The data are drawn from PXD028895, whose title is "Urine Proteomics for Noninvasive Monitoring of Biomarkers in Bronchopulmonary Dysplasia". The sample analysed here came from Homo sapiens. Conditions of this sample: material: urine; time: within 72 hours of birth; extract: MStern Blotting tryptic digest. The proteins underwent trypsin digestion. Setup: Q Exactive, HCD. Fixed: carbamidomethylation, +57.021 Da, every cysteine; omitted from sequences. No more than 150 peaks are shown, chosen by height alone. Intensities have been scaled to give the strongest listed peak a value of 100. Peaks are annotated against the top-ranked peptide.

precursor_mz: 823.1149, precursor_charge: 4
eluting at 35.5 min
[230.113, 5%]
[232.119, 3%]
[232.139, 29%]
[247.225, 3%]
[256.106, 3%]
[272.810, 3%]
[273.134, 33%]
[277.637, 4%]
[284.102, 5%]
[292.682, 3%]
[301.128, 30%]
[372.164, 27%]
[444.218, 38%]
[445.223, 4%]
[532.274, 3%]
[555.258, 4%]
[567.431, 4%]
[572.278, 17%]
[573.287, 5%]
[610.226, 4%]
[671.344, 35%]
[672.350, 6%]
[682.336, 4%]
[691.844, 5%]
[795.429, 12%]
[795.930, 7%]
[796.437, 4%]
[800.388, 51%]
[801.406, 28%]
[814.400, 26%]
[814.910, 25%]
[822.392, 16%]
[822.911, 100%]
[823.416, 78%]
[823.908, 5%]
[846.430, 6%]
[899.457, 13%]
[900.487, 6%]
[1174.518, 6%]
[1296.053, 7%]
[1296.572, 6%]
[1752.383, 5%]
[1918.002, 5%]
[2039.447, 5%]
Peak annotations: TQ internal = 230.113 | y2 = 232.139 | a2 = 273.134 | y5-H2O²⁺ = 277.637 | b2-NH3 = 284.102 | b2 = 301.128 | b3 = 372.164 | y4 = 444.218 | y4 M+1 = 445.223 | b5-NH3 = 555.258 | b5 = 572.278 | b5 M+1 = 573.287 | y6 = 671.344 | y6 M+1 = 672.350 | b6-H2O = 682.336 | y7 = 800.388 | y8 = 899.457 | y10 = 1174.518
ID: NWAVTQPDNWHGHELGGSEDCVEVQPDGR, 90%
Monoisotopic mass: 3288.4279 Da
Precursor mass error: +0.8 ppm
Matched intensity: 46%
Bond coverage: 9 of 28
Protein: Asialoglycoprotein receptor 2 (ASGR2, P07307)
Position in protein: 258-286
Observed mass: 3288.430 Da